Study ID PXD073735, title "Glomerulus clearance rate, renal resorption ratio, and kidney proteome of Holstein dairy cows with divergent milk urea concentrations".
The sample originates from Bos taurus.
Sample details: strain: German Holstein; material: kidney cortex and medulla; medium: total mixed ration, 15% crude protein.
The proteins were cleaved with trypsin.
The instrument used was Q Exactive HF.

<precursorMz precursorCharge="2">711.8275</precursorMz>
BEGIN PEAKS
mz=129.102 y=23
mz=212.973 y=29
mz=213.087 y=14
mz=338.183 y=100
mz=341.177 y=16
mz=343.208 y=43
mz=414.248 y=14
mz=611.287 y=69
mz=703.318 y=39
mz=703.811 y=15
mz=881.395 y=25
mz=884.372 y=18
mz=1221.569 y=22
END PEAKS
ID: NSPDKGEIEDYR [probable]
Chemical formula: C59H91N17O24
Matched intensity: 63%
Protein: Polyribonucleotide nucleotidyltransferase 1, mitochondrial (PNPT1, A0AAA9T7E7)
Observed mass: 1421.640 Da
Residues the ladder does not order: N1-S2, P3-K5, G6-D10, Y11-R12
Peak identities: {"int PD": 213.087, "y2": 338.183, "y10^2": 611.287, "parent-NH3^2": 703.318, "y7": 881.395, "y10": 1221.569}